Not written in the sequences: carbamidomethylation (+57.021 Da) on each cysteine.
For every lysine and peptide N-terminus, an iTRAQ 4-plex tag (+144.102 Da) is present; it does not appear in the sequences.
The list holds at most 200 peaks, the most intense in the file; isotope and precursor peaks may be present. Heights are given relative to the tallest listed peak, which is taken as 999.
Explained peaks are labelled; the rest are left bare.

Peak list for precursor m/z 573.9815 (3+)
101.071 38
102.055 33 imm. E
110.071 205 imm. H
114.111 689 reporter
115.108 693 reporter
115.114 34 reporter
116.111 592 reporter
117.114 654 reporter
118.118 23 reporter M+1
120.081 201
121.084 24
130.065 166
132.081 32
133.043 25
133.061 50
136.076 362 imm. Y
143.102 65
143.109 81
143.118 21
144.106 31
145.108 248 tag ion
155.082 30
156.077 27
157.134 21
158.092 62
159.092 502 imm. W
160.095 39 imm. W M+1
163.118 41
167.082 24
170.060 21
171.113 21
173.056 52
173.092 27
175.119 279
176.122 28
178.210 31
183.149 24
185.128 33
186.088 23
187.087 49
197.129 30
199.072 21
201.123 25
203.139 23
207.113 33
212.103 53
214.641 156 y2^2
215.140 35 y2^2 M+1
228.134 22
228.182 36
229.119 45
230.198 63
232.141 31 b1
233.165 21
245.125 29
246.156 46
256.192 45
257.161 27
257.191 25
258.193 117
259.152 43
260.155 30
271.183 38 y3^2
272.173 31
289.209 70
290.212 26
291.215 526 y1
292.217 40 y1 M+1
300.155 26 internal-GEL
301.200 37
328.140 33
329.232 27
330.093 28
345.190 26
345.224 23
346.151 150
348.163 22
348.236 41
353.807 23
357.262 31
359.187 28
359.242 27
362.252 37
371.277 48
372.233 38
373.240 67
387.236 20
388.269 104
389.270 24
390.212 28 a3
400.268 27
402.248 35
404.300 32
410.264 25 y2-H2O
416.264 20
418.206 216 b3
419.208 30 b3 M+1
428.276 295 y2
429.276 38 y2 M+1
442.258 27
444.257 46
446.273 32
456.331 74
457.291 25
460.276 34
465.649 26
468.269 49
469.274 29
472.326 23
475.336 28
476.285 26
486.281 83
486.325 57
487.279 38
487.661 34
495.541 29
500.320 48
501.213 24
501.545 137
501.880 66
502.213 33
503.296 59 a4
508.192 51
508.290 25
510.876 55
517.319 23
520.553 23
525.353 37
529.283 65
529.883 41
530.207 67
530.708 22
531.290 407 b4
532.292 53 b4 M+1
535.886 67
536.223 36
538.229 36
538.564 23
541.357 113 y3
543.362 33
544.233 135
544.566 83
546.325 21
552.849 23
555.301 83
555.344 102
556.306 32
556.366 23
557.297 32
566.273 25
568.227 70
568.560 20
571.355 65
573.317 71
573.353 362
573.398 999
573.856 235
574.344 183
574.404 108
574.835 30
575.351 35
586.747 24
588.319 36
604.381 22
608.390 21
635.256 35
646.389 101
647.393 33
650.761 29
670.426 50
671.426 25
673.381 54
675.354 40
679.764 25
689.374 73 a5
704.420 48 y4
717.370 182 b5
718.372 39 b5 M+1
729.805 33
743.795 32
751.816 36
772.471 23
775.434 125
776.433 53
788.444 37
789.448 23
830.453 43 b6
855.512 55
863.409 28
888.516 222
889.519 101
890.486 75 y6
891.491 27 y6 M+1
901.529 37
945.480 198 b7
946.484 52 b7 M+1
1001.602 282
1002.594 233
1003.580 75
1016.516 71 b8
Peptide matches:
- SGELWLDAYLHK (prob. 99%)
Modified residues: only the fixed ones | Formula: C75[13C]6H122N18[15N]2O21 | Precursor error: -0.5 ppm | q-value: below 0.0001 | Source protein: Acyl-CoA 6-desaturase (Fads2, Q9Z0R9) | Residues: 433-444 | Organism: Mus musculus | Measured neutral mass: 1718.923 Da

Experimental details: The origin of the sample is Mus musculus. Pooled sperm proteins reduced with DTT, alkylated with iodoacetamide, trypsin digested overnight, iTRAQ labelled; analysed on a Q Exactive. The sample: material: sperm; itraq mix: Cmtm4 knockout and wild type. The enzyme used for digestion was trypsin. The peptides were measured on Q Exactive.